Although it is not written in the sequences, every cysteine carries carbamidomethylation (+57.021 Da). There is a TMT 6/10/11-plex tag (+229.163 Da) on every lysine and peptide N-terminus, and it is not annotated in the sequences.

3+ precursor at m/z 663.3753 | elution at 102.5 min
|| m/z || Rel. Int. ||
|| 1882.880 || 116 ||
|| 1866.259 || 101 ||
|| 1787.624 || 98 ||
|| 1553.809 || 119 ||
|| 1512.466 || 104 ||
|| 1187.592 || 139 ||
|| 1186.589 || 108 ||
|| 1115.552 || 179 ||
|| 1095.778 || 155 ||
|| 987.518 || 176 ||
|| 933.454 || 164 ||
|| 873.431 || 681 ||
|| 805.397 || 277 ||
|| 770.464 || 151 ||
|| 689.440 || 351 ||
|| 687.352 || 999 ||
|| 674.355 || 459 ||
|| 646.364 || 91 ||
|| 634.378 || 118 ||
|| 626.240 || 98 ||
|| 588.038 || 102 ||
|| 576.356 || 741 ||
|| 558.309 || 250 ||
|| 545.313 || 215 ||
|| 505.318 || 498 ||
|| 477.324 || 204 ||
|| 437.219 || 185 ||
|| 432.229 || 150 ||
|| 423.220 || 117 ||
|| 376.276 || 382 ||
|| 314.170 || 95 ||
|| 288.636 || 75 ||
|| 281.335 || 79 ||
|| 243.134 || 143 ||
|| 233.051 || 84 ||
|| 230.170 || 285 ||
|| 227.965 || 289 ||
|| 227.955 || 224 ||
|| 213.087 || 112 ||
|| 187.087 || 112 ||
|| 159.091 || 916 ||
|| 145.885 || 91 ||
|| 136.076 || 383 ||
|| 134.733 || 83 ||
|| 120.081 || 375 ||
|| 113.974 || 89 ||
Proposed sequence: EAQEWIEAIIAEK
Chance of being right: 0.99
Other possibilities: none in contention
Calculated mass: 1987.1032 Da
Precursor error: +0.4 ppm
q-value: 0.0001
From protein: Muscle-specific protein 20 (Mp20, P14318)
Protein positions: 22-34
Order not shown by the fragments: E1-Q3, I6-E7
Ion assignments:
  159.091 immonium W
  230.170 tag ion
  243.134 int IE
  314.170 int IEA
  376.276 y1
  505.318 y2
  558.309 b3
  576.356 y3
  687.352 b4
  689.440 y4
  873.431 b5
  1115.552 b7
  1186.589 b8
  1187.592 b8 13C

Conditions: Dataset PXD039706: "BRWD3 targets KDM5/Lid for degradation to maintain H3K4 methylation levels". Source species: Drosophila melanogaster. Protease for the digest: trypsin. The mass spectrometer used was Orbitrap Fusion, with HCD as the fragmentation method.